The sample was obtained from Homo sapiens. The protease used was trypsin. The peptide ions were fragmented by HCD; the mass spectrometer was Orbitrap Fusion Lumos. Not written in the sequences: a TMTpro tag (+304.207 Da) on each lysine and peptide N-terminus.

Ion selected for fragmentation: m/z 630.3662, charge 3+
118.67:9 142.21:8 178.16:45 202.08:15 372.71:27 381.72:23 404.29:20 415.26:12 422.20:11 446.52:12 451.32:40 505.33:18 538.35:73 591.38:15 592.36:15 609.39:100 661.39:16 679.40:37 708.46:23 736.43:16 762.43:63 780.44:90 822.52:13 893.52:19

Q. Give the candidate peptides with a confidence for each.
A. VTSSTISSNVASK
Confidence: high, 99%
Other contenders: none found

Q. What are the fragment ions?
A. 609.39 [y3], 780.44 [b5], 538.35 [y2], 762.43 [b5-H2O], 451.32 [y1], 679.40 [b4], 708.46 [y4], 404.29 [b1], 893.52 [b6], 505.33 [b2], 661.39 [b4-H2O], 592.36 [b3], 591.38 [y3-H2O], 202.08 [internal SN]